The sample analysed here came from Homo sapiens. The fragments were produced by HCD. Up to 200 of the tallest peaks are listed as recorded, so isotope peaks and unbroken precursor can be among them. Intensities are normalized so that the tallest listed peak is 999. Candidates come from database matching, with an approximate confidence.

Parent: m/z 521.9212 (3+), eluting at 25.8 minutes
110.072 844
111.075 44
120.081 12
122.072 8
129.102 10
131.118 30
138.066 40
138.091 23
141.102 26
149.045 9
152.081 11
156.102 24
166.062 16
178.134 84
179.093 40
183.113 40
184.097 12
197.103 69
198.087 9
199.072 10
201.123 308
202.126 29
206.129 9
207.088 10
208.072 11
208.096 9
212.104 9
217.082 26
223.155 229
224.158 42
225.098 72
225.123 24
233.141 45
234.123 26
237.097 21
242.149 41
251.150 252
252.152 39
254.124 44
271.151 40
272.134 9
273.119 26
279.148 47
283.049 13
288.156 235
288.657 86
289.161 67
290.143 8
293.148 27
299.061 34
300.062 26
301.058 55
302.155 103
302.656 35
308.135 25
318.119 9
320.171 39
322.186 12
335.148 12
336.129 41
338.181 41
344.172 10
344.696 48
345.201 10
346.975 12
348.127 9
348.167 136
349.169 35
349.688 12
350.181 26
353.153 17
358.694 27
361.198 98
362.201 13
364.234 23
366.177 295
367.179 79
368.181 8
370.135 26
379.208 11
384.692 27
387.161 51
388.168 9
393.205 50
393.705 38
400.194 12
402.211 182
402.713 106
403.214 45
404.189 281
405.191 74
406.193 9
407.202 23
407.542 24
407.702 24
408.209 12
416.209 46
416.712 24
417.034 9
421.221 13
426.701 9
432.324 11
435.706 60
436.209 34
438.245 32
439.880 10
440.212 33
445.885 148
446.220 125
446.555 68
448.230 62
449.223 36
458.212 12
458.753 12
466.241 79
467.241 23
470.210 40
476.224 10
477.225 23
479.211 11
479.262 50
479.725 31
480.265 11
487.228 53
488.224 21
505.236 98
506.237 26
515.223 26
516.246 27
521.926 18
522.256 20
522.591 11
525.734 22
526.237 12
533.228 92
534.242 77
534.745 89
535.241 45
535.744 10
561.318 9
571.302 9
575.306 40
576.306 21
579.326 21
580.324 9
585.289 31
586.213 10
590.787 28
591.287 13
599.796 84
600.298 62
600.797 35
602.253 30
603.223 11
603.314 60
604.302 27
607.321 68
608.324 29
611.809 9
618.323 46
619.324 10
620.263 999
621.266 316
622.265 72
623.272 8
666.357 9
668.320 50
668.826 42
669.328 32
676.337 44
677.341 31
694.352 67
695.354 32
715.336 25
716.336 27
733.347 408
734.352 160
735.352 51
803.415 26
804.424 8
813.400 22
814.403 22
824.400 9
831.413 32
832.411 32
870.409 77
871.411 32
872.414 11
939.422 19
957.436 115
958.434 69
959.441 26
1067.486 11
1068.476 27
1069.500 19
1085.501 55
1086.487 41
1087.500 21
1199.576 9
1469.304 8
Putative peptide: DLHIQSHISENRD - high, 99%
Modifications: none
Molecular formula: C64H102N22O24
Calculated mass: 1562.7437 Da
Error: -1.3 ppm
Share of listed intensity explained: 69%
Protein: Guanine deaminase (GDA, Q9Y2T3)
Position in protein: 234-246
Taxon: Homo sapiens
Observed mass: 1562.742 Da
Order not fixed by the main ion series: D1-L2, R12-D13
Marked peaks:
- 110.072: imm H
- 111.075: imm H+i
- 197.103: internal SH-CO
- 199.072: internal SE-H2O
- 201.123: a2
- 202.126: a2+i
- 207.088: internal SH-H2O
- 217.082: internal SE
- 223.155: internal LH-CO
- 224.158: internal LH-CO+i
- 225.098: internal SH
- 242.149: internal IQ
- 251.150: internal LH
- 252.152: internal LH+i
- 271.151: internal NR
- 272.134: y2-H2O
- 273.119: y2-NH3
- 290.143: y2
- 338.181: a3
- 348.167: b3-H2O
- 349.169: b3-H2O+i
- 364.234: internal LHI
- 366.177: b3
- 367.179: b3+i
- 368.181: b3+2i
- 379.208: internal HIQ
- 387.161: y3-NH3
- 388.168: y3-NH3+i
- 400.194: internal ENR
- 404.189: y3
- 405.191: y3+i
- 406.193: y3+2i
- 407.202: b7-H2O^2
- 416.209: b7^2
- 416.712: b7^2+i
- 426.701: y7-H2O^2
- 435.706: y7^2
- 436.209: y7^2+i
- 445.885: y11^3
- 446.220: y11^3+i
- 446.555: y11^3+2i
- 466.241: internal HIQS
- 467.241: internal HIQS+i
- 479.262: b4
- 480.265: b4+i
- 487.228: internal SENR
- 515.223: y4-H2O
- 516.246: precursor-NH3^3
- 533.228: y4
- 534.242: y9-H2O^2
- 534.745: y9-NH3^2
- 579.326: a5
- 580.324: a5+i
- 590.787: y10-H2O^2
- 591.287: y10-H2O^2+i
- 599.796: y10^2
- 600.298: y10^2+i
- 600.797: y10^2+2i
- 602.253: y5-H2O
- 607.321: b5
- 608.324: b5+i
- 620.263: y5
- 621.266: y5+i
- 622.265: y5+2i
- 623.272: y5+3i
- 666.357: a6
- 668.320: y11^2
- 668.826: y11^2+i
- 669.328: y11^2+2i
- 676.337: b6-H2O
- 677.341: b6-H2O+i
- 694.352: b6
- 695.354: b6+i
- 715.336: y6-H2O
- 733.347: y6
- 734.352: y6+i
- 735.352: y6+2i
- 803.415: a7
- 804.424: a7+i
- 813.400: b7-H2O
- 814.403: b7-H2O+i
- 831.413: b7
- 832.411: b7+i
- 870.409: y7
- 871.411: y7+i
- 872.414: y7+2i
- 939.422: y8-H2O
- 957.436: y8
- 958.434: y8+i
- 959.441: y8+2i
- 1067.486: y9-H2O
- 1068.476: y9-NH3
- 1085.501: y9